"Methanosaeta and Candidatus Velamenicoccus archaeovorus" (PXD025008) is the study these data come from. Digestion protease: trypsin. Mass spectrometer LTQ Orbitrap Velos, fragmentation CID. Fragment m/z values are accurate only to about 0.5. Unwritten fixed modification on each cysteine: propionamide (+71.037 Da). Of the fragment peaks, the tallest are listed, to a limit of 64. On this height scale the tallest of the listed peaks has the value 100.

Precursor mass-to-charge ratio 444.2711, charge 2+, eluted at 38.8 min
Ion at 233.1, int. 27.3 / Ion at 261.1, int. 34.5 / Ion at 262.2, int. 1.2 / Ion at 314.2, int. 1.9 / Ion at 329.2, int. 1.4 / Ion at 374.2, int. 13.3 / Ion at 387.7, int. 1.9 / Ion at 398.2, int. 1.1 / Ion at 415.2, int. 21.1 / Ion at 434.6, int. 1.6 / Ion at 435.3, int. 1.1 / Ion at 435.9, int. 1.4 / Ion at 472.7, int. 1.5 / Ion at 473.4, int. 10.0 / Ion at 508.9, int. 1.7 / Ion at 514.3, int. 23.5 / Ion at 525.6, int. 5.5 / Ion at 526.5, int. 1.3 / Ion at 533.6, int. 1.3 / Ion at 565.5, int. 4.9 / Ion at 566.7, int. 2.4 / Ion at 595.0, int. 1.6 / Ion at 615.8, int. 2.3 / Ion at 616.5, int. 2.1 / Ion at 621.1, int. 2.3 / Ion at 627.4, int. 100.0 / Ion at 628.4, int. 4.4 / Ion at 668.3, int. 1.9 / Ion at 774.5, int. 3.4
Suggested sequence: LFIVPGNK [high, 99%]
Calculated monoisotopic mass: 886.5276 Da | Precursor mass error: +0.0 ppm | Matched intensity: 85% | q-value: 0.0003 | Precursor neutral mass: 886.528 Da | Order not fixed by the main ion series: P5-K8
Marked peaks:
Ion at 233.1, int. 27.3 = a2 / Ion at 261.1, int. 34.5 = y2 or b2 / Ion at 262.2, int. 1.2 = unknown / Ion at 314.2, int. 1.9 = unknown / Ion at 329.2, int. 1.4 = unknown / Ion at 374.2, int. 13.3 = b3 / Ion at 387.7, int. 1.9 = unknown / Ion at 398.2, int. 1.1 = unknown / Ion at 415.2, int. 21.1 = y4 / Ion at 434.6, int. 1.6 = unknown / Ion at 435.3, int. 1.1 = unknown / Ion at 435.9, int. 1.4 = unknown / Ion at 472.7, int. 1.5 = unknown / Ion at 473.4, int. 10.0 = b4 / Ion at 508.9, int. 1.7 = unknown / Ion at 514.3, int. 23.5 = y5 / Ion at 525.6, int. 5.5 = unknown / Ion at 526.5, int. 1.3 = unknown / Ion at 533.6, int. 1.3 = unknown / Ion at 565.5, int. 4.9 = unknown / Ion at 566.7, int. 2.4 = unknown / Ion at 595.0, int. 1.6 = unknown / Ion at 615.8, int. 2.3 = unknown / Ion at 616.5, int. 2.1 = unknown / Ion at 621.1, int. 2.3 = unknown / Ion at 627.4, int. 100.0 = y6 / Ion at 628.4, int. 4.4 = y6 13C / Ion at 668.3, int. 1.9 = unknown / Ion at 774.5, int. 3.4 = y7